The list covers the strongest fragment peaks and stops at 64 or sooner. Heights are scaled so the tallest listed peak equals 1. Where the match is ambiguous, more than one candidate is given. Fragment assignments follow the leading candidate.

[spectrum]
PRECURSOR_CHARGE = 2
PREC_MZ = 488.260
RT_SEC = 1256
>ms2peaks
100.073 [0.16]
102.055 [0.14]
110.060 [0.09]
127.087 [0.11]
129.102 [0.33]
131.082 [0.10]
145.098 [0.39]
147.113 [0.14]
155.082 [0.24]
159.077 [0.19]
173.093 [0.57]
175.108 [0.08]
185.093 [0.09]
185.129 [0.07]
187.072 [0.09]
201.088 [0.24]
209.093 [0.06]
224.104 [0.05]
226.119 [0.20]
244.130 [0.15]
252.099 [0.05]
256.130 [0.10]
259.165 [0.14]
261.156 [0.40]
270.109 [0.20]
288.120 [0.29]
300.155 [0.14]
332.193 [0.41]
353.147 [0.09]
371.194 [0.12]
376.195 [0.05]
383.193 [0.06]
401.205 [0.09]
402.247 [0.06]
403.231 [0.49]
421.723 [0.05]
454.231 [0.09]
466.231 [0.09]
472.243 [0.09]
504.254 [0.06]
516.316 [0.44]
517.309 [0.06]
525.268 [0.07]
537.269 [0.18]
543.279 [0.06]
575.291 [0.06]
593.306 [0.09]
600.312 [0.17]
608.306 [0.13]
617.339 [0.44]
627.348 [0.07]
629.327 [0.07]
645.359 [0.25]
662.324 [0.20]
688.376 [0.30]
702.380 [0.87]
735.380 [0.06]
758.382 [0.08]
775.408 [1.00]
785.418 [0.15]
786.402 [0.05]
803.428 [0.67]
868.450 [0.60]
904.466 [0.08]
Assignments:
| m/z | ion |
|---|---|
| 147.113 | y1 +K |
| 261.156 | y2 +N |
| 332.193 | y3 +A |
| 403.231 | y4 +A |
| 516.316 | y5 +L |
| 645.359 | y6 +E |
| 702.380 | y7 +G |
| 803.428 | y8 +T |
| 173.093 | b2 +AT |
| 129.102 | y1-H2O |
| 244.130 | y2-NH3 |
| 627.348 | y6-H2O |
| 785.418 | y8-H2O |
| 786.402 | y8-NH3 |
| 155.082 | b2-H2O |
| 256.130 | b3-H2O |
| 145.098 | a2 |
| 131.082 | internal TG-CO |
| 159.077 | internal TG |
| 185.129 | internal LA |
| 187.072 | internal GE |
| 270.109 | internal TGE-H2O |
| 288.120 | internal TGE |
| 300.155 | internal GEL |
| 371.194 | internal GELA |
| 401.205 | internal TGEL |
| 102.055 | imm. E |
Proposed peptide: ATTGELAANK, 0.99
Modifications: none; Formula: C40H70N12O16; Theoretical neutral mass: 974.5033 Da; Cleavages seen: 8 of 9; Protein: Melanoma-associated antigen D1 (MAGED1, Q9Y5V3); Organism: Homo sapiens; Measured neutral mass: 974.505 Da; Residues the ladder does not order: A1-T2

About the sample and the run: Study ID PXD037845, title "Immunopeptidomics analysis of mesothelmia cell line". Biological source: Homo sapiens. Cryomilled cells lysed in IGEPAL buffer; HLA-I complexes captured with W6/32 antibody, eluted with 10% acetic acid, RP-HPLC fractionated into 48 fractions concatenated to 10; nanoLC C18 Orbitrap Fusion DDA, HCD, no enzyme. The workflow contained no protease digestion step. Measurements were performed with Orbitrap Fusion as the instrument.